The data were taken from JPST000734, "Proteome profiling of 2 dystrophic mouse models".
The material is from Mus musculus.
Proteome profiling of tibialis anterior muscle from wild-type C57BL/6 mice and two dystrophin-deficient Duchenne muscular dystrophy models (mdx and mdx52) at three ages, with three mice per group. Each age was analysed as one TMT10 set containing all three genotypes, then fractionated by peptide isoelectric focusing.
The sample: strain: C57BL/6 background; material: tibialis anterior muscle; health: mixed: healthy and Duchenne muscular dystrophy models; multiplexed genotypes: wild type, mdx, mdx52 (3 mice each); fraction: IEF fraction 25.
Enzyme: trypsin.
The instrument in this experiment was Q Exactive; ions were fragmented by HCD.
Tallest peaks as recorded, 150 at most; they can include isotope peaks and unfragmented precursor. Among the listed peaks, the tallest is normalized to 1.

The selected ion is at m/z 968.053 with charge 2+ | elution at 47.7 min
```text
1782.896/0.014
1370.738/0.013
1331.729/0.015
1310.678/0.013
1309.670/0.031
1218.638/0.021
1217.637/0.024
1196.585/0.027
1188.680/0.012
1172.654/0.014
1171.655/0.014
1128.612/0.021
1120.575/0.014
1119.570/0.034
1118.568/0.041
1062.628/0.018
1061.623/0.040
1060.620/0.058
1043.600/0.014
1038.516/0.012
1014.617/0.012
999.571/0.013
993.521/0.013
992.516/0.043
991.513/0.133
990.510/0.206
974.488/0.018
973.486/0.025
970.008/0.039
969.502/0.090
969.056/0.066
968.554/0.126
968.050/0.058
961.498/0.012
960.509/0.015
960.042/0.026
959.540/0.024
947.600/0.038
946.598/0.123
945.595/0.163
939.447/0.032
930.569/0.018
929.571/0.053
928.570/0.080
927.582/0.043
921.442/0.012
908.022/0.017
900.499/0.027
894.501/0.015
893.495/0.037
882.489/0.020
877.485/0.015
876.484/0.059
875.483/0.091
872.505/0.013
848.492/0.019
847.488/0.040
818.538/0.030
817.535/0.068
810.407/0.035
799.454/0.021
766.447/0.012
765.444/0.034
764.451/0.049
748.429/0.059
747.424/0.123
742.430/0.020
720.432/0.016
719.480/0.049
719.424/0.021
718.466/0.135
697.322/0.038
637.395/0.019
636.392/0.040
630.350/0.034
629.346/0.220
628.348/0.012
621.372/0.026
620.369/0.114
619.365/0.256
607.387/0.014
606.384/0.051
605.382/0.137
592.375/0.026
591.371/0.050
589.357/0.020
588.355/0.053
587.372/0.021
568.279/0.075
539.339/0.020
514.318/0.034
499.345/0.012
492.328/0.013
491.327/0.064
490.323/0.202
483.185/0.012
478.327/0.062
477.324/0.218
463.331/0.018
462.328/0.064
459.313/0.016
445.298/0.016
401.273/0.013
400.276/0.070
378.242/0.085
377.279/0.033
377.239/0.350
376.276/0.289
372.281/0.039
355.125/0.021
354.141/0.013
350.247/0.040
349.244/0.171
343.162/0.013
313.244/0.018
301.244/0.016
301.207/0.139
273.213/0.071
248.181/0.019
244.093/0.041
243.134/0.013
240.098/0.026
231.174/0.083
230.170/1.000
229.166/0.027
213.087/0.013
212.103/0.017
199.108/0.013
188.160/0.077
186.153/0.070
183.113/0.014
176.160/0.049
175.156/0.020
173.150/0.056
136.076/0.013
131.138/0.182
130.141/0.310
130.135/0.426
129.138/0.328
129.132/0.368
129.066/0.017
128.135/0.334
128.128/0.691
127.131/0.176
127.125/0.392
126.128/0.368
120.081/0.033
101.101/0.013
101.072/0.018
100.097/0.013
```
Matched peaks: 376.276 [y(1)], 477.324 [y(2)], 605.382 [y(3)], 718.466 [y(4)], 817.535 [y(5)], 945.595 [y(6)], 1060.620 [y(7)], 1188.680 [y(8)], 377.239 [b(1)], 490.323 [b(2)], 619.365 [b(3)], 747.424 [b(4)], 875.483 [b(5)], 990.510 [b(6)], 1118.568 [b(7)], 1217.637 [b(8)], 459.313 [y(2)-H2O], 587.372 [y(3)-H2O], 588.355 [y(3)-NH3], 927.582 [y(6)-H2O], 928.570 [y(6)-NH3], 1043.600 [y(7)-NH3], 1171.655 [y(8)-NH3], 973.486 [b(6)-NH3], 349.244 [a(1)], 462.328 [a(2)], 591.371 [a(3)], 719.424 [a(4)], 847.488 [a(5)], 959.540 [precursor-NH3++], 968.050 [precursor++], 243.134 [LE internal], 244.093 [QN(deam) internal], 343.162 [N(deam)QV internal], 101.072 [Imm-Q], 120.081 [Imm-F], 230.170 [whole tag], 126.128 [reporter], 127.125 [reporter], 127.131 [reporter], 128.128 [reporter], 128.135 [reporter], 129.132 [reporter], 129.138 [reporter], 130.135 [reporter], 130.141 [reporter], 131.138 [reporter], 231.174 [whole tag isotope], 350.247 [a(1) isotope], 377.279 [y(1) isotope], 378.242 [b(1) isotope], 463.331 [a(2) isotope], 478.327 [y(2) isotope], 491.327 [b(2) isotope], 492.328 [b(2) 2nd isotope], 589.357 [y(3)-NH3 isotope], 592.375 [a(3) isotope], 606.384 [y(3) isotope], 607.387 [y(3) 2nd isotope], 620.369 [b(3) isotope], 621.372 [b(3) 2nd isotope], 720.432 [a(4) isotope], 748.429 [b(4) isotope], 818.538 [y(5) isotope], 848.492 [a(5) isotope], 876.484 [b(5) isotope], 877.485 [b(5) 2nd isotope], 929.571 [y(6)-NH3 isotope], 930.569 [y(6)-NH3 2nd isotope], 946.598 [y(6) isotope], 947.600 [y(6) 2nd isotope], 960.042 [precursor-NH3++ isotope], 968.554 [precursor++ isotope], 969.056 [precursor++ 2nd isotope], 974.488 [b(6)-NH3 isotope], 991.513 [b(6) isotope], 992.516 [b(6) 2nd isotope], 993.521 [b(6) 3rd isotope], 1061.623 [y(7) isotope], 1062.628 [y(7) 2nd isotope], 1119.570 [b(7) isotope], 1120.575 [b(7) 2nd isotope], 1172.654 [y(8)-NH3 isotope], 1218.638 [b(8) isotope]
Matches:
1. (tmt)-FLEQQN(deam)QVLQTK(tmt) (confidence 99%)
Modifications: a TMT 6/10/11-plex tag on the N-terminus, deamidation on N6 and a TMT 6/10/11-plex tag on K12
Monoisotopic mass: 1934.0879 Da
Explained intensity: 82%
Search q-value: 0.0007